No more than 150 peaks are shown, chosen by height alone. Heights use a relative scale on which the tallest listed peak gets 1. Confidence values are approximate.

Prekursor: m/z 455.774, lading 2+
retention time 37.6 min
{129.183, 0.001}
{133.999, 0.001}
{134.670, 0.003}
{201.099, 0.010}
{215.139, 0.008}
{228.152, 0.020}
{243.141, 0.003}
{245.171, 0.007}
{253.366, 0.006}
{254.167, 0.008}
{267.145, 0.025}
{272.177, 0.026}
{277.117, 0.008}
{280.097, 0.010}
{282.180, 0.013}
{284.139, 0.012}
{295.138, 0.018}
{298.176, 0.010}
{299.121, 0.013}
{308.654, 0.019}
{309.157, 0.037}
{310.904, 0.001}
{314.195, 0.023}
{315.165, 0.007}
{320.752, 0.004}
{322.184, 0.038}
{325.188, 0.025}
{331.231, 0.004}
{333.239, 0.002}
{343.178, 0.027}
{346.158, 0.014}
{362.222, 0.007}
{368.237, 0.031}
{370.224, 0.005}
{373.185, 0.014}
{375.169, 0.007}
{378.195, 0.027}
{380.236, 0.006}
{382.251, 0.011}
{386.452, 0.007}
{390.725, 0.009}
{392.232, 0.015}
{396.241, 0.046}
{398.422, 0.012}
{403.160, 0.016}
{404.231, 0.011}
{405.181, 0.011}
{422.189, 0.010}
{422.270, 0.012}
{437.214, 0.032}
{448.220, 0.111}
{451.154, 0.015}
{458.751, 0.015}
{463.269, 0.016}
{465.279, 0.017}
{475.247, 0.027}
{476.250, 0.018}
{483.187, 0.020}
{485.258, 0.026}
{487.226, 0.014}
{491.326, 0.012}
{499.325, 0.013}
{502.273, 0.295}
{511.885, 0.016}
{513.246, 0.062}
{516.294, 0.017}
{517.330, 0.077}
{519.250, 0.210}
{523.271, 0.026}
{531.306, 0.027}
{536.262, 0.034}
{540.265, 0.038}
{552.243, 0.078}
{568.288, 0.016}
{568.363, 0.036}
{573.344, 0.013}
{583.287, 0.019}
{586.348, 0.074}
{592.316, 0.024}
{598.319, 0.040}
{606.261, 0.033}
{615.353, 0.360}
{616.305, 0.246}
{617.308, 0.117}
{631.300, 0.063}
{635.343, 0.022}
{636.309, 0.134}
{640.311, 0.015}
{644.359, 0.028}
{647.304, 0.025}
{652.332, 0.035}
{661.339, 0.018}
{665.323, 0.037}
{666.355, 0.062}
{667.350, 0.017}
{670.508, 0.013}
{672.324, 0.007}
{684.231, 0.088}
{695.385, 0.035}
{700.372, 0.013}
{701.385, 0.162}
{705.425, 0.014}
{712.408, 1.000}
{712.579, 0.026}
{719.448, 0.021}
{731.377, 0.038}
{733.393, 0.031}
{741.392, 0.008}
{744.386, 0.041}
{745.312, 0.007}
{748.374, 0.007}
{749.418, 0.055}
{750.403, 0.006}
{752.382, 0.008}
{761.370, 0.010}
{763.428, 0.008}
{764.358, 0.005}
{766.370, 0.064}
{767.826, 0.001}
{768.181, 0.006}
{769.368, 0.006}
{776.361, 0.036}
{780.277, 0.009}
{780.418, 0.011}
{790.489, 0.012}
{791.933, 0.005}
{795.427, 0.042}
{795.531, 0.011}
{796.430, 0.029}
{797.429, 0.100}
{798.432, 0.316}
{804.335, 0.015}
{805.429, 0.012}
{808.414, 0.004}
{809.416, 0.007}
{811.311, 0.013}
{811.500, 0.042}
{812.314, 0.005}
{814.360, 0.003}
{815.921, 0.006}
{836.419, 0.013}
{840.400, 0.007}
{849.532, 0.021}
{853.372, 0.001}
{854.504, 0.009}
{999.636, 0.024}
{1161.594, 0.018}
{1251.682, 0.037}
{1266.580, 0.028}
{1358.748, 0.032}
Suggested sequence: VVPLNVNR (high, 85%)
Chemical formula: C40H71N13O11
Monoisotopic mass: 909.5396 Da
Bond coverage: 3 of 7
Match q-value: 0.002
Protein match: Transmembrane protease serine 11A (TMPRSS11A, Q6ZMR5)
Neutral mass: 909.533 Da
Explained peaks:
m/z 502.273: y4
m/z 615.353: y5
m/z 712.408: y6
m/z 598.319: y5-NH3
m/z 695.385: y6-NH3
m/z 325.188: int PLN

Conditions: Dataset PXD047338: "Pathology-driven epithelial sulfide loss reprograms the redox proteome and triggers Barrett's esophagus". Species of origin: Homo sapiens. Conditions of this sample: material: esophageal biopsy. Enzyme: trypsin. Instrument for these spectra: timsTOF Pro 2.